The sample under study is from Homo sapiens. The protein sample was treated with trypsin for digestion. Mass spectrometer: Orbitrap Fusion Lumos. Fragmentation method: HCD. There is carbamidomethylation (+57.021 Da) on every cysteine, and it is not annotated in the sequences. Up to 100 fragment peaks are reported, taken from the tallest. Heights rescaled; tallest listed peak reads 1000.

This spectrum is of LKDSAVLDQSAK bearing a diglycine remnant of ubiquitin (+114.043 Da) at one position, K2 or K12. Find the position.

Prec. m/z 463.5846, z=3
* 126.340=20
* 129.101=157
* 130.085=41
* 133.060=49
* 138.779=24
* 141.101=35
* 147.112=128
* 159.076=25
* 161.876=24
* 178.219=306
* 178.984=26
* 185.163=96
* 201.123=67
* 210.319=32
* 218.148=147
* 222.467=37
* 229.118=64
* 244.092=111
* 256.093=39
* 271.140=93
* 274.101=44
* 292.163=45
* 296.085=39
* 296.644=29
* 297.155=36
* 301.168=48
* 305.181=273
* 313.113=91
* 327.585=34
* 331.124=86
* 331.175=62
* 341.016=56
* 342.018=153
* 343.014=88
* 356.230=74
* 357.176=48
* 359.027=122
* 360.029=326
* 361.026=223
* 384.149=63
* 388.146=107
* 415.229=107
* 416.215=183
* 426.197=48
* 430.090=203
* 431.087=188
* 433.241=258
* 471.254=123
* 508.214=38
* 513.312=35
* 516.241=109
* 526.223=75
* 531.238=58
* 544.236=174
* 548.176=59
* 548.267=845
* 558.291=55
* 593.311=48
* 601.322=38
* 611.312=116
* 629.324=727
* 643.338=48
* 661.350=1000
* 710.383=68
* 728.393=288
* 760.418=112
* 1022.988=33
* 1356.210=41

Localization to K2 is in line with y5 at 548.267, y6 at 661.350 and b6 at 728.393; localization to K12 is not. site: K2 | peptide: LK(+114.04)DSAVLDQSAK.

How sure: almost certain
What each peak is:
ion	m/z
y1-H2O	129.101
y1-NH3	130.085
y1	147.112
int SA	159.076
y2-NH3	201.123
y2	218.148
int LD	229.118
int DQ	244.092
int DSA-H2O	256.093
int DSA	274.101
y3	305.181
int DQS-H2O	313.113
int DQS	331.124
y6++	331.175
b2	356.230
int LDQ	357.176
y4-H2O	415.229
y4-NH3	416.215
y4	433.241
b3	471.254
int K(+114.04)DSA	516.241
y5-NH3	531.238
y5	548.267
b4	558.291
b5-H2O	611.312
b5	629.324
y6-H2O	643.338
y6	661.350
b6-H2O	710.383
b6	728.393
y7	760.418